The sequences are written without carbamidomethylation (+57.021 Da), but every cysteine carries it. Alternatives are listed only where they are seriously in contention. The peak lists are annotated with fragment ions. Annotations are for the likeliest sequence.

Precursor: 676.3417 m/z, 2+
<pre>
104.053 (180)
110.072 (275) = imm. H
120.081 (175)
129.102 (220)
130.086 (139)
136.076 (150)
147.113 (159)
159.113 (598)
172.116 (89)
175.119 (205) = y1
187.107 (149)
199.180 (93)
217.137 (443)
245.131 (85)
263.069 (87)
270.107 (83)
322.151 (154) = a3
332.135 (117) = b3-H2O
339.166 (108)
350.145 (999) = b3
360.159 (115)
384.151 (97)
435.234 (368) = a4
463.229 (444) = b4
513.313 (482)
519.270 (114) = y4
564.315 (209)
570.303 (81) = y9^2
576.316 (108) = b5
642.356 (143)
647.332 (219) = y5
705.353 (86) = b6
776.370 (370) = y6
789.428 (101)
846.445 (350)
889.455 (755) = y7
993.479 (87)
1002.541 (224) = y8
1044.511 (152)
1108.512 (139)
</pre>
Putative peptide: (-17.03)-QTHILEQALCR
Reliability: high, 99%
Close rivals: -
Formula: C57H94N18O18S | Calculated mass: 1350.6714 Da | Precursor neutral mass: 1350.669 Da | Residues whose order the peaks leave open: Q1-T2, A8-C10

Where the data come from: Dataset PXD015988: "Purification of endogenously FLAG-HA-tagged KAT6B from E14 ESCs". Derived from Mus musculus. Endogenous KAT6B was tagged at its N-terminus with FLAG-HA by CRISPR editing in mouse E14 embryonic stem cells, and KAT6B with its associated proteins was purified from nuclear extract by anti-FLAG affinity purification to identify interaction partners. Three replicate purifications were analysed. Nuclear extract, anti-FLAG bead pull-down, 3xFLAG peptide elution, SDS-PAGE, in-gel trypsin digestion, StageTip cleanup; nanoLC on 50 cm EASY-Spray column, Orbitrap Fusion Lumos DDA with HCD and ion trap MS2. Sample conditions: strain: E14 embryonic stem cells; material: nuclear extract; genotype: endogenous N-terminal FLAG-HA-tagged Kat6b; treatment: FLAG affinity purification, bait KAT6B; extract: anti-FLAG pull-down eluate, in-gel trypsin digest. The proteins underwent trypsin digestion. Fragmentation by HCD; spectra measured on Orbitrap Fusion Lumos.